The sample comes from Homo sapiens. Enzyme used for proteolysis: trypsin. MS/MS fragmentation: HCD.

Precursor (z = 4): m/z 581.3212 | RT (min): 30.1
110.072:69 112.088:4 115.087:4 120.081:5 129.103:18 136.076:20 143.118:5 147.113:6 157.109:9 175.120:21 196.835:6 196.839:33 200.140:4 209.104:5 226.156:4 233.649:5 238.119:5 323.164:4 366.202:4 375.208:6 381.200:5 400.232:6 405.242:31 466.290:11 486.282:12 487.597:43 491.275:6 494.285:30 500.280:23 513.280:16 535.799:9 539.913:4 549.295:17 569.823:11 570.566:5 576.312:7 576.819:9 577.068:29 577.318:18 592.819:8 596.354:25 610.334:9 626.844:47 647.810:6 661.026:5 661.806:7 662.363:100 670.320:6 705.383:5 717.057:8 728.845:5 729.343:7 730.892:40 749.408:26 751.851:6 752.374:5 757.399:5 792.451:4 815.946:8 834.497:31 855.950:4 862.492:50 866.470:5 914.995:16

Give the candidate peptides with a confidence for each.
RHSIPTGLHANLSEGRPVGPAR, probability 0.99

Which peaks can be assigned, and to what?
Imm-H (110.072) | Imm-R-NH3 (112.088) | y1-H2O (157.109) | y1 (175.120) | internal-HA (209.104) | b7-H2O^2+ (366.202) | b7^2+ (375.208) | b3 (381.200) | y4 (400.232) | y8^2+ (405.242) | a4 (466.290) | y14^3+ (487.597) | b9-H2O^2+ (491.275) | b4 (494.285) | b9^2+ (500.280) | y10^2+ (513.280) | b10^2+ (535.799) | y11^2+ (569.823) | b16^3+ (576.312) | precursor-H2O^4+ (576.819) | precursor-NH3^4+ (577.068) | precursor-NH3^4+ M+1 (577.318) | b11^2+ (592.819) | y6 (596.354) | y18^3+ (610.334) | y12^2+ (626.844) | y13^2+ (662.363) | y14^2+ (730.892) | b7 (749.408) | b14^2+ (757.399) | y8-NH3 (792.451) | y16^2+ (815.946) | a8 (834.497) | b8 (862.492) | y17^2+ (866.470) | y18^2+ (914.995)

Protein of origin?
Carbohydrate deacetylase (YDJC, A8MPS7), residues 55 to 76.

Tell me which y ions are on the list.
y1, y4, y6, y8, y10, y11, y12, y13, y14, y16, y17 and y18.